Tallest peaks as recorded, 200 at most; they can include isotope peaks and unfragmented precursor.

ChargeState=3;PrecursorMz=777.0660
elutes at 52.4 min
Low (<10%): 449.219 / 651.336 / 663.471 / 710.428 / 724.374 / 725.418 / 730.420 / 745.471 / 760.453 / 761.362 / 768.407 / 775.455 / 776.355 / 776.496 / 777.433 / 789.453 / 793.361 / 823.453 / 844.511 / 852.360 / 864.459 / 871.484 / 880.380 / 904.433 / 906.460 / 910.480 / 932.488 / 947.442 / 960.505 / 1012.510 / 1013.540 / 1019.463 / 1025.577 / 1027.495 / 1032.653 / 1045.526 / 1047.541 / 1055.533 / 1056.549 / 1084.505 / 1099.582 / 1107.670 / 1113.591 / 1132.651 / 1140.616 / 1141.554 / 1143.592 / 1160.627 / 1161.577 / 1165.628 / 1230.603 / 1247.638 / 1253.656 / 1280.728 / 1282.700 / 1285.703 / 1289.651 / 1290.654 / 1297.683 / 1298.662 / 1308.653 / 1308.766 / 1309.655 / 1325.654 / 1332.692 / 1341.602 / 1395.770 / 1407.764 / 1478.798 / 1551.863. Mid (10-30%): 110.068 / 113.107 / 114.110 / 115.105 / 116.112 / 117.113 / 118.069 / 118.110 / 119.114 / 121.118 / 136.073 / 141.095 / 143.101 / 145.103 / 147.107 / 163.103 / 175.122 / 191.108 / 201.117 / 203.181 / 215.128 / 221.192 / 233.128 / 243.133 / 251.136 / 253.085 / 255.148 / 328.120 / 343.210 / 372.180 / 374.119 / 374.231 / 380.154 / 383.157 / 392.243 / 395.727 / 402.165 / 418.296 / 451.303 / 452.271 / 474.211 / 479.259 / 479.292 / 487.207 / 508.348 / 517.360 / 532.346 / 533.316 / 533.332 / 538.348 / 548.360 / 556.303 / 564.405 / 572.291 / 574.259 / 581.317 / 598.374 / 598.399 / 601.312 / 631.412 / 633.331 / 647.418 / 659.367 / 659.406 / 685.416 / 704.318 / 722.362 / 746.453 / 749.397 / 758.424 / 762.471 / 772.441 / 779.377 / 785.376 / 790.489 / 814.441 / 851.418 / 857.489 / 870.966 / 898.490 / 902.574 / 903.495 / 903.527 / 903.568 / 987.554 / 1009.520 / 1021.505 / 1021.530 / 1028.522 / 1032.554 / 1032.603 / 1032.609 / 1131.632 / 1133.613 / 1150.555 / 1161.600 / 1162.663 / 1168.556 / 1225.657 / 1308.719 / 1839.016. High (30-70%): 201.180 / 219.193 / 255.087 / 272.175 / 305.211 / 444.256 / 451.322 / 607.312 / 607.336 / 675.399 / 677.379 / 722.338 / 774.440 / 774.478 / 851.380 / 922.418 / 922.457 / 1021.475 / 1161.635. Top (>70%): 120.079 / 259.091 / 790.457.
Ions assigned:
y1 +R	175.122
y2 +P	272.175
y3 +A	343.210
y4 +T	444.256
y5 +Y	607.312
y6 +N(deam)	722.338
y7 +E	851.380
y8 +A	922.418
y9 +V	1021.505
y10 +F	1168.556
b1 +(itraq8)-L	418.296
b2 +D	533.316
b4 +GS	677.379
b5 +I	790.457
b6 +L	903.527
b7 +E	1032.603
b8 +E	1161.635
b9 +F	1308.719
b10 +V	1407.764
b11 +A	1478.798
y2-NH3	255.148
y8-H2O	904.433
y10-H2O	1150.555
y13-H2O++	761.362
y17-H2O++	947.442
b4-H2O	659.367
b5-H2O	772.441
immonium Y	136.073
intact tag	305.211
reporter ion	113.107
reporter ion	114.110
reporter ion	115.105
reporter ion	116.112
reporter ion	117.113
reporter ion	118.110
reporter ion	119.114
reporter ion	121.118
Possible peptides:
1. (itraq8)-LDGSILEEFVAEN(deam)YTAPR | high
Mods: an iTRAQ 8-plex tag on the N-terminus and deamidation on N13
Formula: C97[13C]7H161N24[15N]O35
Calculated monoisotopic mass: 2328.1792 Da
Precursor error: -1.3 ppm
Cleavages seen: 16 of 17
Observed mass: 2328.176 Da
Residues the ladder does not order: G3-S4

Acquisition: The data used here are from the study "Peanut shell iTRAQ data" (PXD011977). The analysed material came from Arachis hypogaea. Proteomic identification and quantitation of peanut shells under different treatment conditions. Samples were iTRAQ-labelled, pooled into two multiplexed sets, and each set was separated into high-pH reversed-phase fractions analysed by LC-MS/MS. The sample: run type: fraction series; material: shell; extract: high-pH reversed-phase peptide fraction; itraq channels: mixed treatment conditions. The digest was prepared with trypsin. Instrument for these spectra: TripleTOF 5600.